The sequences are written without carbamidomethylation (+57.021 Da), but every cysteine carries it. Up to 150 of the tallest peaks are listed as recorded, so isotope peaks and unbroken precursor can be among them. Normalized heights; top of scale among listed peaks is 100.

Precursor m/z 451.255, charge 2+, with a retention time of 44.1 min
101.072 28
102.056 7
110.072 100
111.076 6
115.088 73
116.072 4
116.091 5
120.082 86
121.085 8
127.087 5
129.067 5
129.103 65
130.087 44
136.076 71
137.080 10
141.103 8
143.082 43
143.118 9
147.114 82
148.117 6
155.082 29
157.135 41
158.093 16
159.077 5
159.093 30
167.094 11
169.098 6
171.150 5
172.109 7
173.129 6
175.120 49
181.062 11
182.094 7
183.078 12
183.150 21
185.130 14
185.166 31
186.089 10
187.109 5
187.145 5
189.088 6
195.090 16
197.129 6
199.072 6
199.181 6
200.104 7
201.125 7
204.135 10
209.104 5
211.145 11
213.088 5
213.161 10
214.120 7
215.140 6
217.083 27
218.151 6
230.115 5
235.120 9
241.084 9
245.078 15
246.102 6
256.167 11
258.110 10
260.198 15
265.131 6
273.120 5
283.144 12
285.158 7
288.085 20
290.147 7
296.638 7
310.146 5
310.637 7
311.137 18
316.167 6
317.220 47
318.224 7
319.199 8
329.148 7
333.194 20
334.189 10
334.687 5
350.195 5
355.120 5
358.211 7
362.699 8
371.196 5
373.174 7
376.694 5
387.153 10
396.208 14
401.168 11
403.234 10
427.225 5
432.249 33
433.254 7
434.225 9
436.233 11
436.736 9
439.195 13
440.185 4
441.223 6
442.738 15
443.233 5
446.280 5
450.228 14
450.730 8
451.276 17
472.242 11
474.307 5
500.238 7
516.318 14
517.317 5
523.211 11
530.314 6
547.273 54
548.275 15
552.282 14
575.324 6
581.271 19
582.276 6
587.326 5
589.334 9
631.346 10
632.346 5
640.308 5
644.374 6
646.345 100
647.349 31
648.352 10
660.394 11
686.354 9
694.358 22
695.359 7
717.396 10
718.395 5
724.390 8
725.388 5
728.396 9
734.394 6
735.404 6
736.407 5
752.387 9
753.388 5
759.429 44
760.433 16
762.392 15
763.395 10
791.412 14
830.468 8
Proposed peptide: AAIVDDGLK
ID confidence: 99%
Modifications: none
Intensity explained: 35%
Bonds covered: 8 of 8
Protein match: ATP-binding cassette transporter (SNQ2, A0A1D8PQ95)
Protein positions: 832-840
Residues whose order the peaks leave open: none
Marked peaks: 147.11 y1 +K; 260.20 y2 +L; 317.22 y3 +G; 432.25 y4 +D; 547.27 y5 +D; 646.35 y6 +V; 759.43 y7 +I; 830.47 y8 +A; 143.08 b2 +AA; 256.17 b3 +I; 129.10 y1-H2O; 130.09 y1-NH3; 115.09 a2; 442.74 precursor-NH3 2+; 288.09 int. DDG; 387.15 int. VDDG; 401.17 int. DDGL; 116.09 a2 M+1; 148.12 y1 M+1; 318.22 y3 M+1; 433.25 y4 M+1; 548.28 y5 M+1; 647.35 y6 M+1; 648.35 y6 M+2; 760.43 y7 M+1

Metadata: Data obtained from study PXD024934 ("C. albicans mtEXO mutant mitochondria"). Sample from Candida albicans. Sample conditions: material: isolated mitochondria; extract: FASP trypsin digest. Enzymatic digestion was performed using trypsin. Run on LTQ Orbitrap Elite, fragmented with HCD.